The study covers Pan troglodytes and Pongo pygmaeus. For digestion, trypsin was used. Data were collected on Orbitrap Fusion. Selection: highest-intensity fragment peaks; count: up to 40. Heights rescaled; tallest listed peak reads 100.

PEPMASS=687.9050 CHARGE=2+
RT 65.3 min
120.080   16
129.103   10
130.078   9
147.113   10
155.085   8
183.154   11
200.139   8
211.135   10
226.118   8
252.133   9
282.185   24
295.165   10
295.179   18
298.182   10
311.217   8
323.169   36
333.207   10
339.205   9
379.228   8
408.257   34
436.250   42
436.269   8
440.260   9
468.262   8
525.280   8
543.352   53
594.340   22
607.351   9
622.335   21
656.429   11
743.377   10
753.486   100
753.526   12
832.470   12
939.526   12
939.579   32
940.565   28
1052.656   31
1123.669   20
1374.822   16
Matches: {"PGPALWPLPLSVK": "99%"}
PTMs: none | Chemical formula: C68H107N15O15 | Matched intensity: 64% | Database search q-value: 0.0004 | Order not fixed by the main ion series: P1-P3, P9-L10, S11-V12
Ion assignments:
120.080   16 (unknown)
129.103   10 (y1-18)
130.078   9 (unknown)
147.113   10 (y1)
155.085   8 (unknown)
183.154   11 (unknown)
200.139   8 (unknown)
211.135   10 (unknown)
226.118   8 (int. GPA)
252.133   9 (b3)
282.185   24 (unknown)
295.165   10 (unknown)
295.179   18 (unknown)
298.182   10 (unknown)
311.217   8 (unknown)
323.169   36 (b4)
333.207   10 (y3)
339.205   9 (unknown)
379.228   8 (unknown)
408.257   34 (a5)
436.250   42 (b5)
436.269   8 (unknown)
440.260   9 (unknown)
468.262   8 (int. PALW)
525.280   8 (unknown)
543.352   53 (y5)
594.340   22 (a6)
607.351   9 (unknown)
622.335   21 (b6)
656.429   11 (y6)
743.377   10 (unknown)
753.486   100 (y7)
753.526   12 (unknown)
832.470   12 (b8)
939.526   12 (unknown)
939.579   32 (y8)
940.565   28 (unknown)
1052.656   31 (y9)
1123.669   20 (y10)
1374.822   16 (unknown)